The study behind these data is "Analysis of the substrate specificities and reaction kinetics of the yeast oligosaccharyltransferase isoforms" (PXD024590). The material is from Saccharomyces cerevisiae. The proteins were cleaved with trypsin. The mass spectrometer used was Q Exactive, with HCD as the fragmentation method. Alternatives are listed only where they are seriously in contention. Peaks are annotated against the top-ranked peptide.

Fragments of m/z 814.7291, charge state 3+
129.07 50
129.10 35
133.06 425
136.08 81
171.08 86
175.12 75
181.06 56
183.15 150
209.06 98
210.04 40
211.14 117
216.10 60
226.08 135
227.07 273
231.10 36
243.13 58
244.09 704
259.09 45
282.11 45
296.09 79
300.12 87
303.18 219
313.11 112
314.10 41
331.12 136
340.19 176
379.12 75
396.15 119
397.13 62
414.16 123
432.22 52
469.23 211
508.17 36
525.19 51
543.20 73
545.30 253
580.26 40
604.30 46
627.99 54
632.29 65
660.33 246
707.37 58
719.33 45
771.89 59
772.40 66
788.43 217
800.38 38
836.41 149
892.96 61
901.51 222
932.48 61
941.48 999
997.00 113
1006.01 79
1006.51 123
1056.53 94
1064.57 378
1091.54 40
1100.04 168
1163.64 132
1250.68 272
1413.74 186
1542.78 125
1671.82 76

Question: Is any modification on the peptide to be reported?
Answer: No.

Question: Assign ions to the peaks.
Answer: 136.08 [Y immonium] | 175.12 [y1] | 183.15 [PL-28 internal] | 211.14 [PL internal] | 216.10 [a2] | 226.08 [b2-18] | 227.07 [b2-17] | 231.10 [TE internal] | 243.13 [LE internal] | 244.09 [b2] | 259.09 [EE internal] | 303.18 [y2] | 313.11 [b3-18] | 314.10 [b3-17] | 331.12 [b3] | 340.19 [EPL internal] | 414.16 [b4-18] | 432.22 [y3] | 469.23 [EPLE internal] | 543.20 [b5-18] | 545.30 [y4] | 632.29 [PLEEY internal] | 660.33 [y5] | 707.37 [y11(2+)] | 719.33 [PLEEYS internal] | 771.89 [y12(2+)] | 772.40 [y12(2+) 13C] | 788.43 [y6] | 836.41 [y13(2+)] | 892.96 [y14(2+)] | 901.51 [y7] | 932.48 [y15-18(2+)] | 941.48 [y15(2+)] | 997.00 [y16-18(2+)] | 1006.01 [y16(2+)] | 1006.51 [y16(2+) 13C] | 1056.53 [y17(2+)] | 1064.57 [y8] | 1091.54 [y18-17(2+)] | 1100.04 [y18(2+)] | 1163.64 [y9] | 1250.68 [y10] | 1413.74 [y11] | 1542.78 [y12] | 1671.82 [y13]

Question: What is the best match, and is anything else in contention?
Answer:
1. DQSTEPLEEYSVYLKDLEQR (99%)